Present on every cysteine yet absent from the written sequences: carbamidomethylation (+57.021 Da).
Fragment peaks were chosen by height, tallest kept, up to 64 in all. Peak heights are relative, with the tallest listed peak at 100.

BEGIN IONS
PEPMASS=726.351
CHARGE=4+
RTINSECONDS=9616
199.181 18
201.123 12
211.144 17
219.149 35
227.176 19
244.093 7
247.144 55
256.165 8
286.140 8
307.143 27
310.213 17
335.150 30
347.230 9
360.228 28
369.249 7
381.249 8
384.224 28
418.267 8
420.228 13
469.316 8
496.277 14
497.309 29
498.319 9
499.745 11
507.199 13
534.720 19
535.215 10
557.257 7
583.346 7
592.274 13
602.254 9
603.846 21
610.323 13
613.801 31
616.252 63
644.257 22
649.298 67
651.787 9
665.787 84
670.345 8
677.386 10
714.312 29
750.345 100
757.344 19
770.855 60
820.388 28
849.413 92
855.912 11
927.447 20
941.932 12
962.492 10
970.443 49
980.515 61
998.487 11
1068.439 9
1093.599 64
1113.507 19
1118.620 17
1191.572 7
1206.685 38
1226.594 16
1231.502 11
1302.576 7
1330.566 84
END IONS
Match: no reliable match

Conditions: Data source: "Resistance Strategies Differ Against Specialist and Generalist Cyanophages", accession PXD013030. Sample conditions: organism: Synechococcus; treatment: cyanophage infection. The digestion used trypsin. Fragment spectra were generated by HCD and measured on Q Exactive.